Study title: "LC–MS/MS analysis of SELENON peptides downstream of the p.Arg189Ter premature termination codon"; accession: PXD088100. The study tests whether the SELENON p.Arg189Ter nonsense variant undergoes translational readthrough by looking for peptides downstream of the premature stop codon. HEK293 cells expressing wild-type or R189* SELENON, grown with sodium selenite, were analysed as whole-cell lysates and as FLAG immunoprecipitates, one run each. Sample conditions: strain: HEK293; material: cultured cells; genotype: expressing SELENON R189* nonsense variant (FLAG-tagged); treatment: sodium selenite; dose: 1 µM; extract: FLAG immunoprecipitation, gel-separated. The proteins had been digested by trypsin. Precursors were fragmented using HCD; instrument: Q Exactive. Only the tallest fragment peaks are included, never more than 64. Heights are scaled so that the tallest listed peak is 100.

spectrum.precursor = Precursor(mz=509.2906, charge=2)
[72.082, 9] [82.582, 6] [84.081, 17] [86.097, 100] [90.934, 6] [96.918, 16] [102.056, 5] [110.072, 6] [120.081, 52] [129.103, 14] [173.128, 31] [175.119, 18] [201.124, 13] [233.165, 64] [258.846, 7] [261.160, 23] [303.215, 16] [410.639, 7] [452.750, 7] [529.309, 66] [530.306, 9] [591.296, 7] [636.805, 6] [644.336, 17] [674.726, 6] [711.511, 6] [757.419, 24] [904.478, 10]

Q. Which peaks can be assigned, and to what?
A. 175.12 = y1+ +R, 303.22 = y2+ +K, 529.31 = y4+ +PE, 644.34 = y5+ +D, 757.42 = y6+ +L, 452.75 = y7++ +F, 261.16 = b2+ +IF, 233.17 = a2+, 84.08 = immonium K-NH3, 86.10 = immonium L/I, 102.06 = immonium E, 120.08 = immonium F

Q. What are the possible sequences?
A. IFLDPEKR
Match confidence: 99%

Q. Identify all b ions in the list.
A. b2.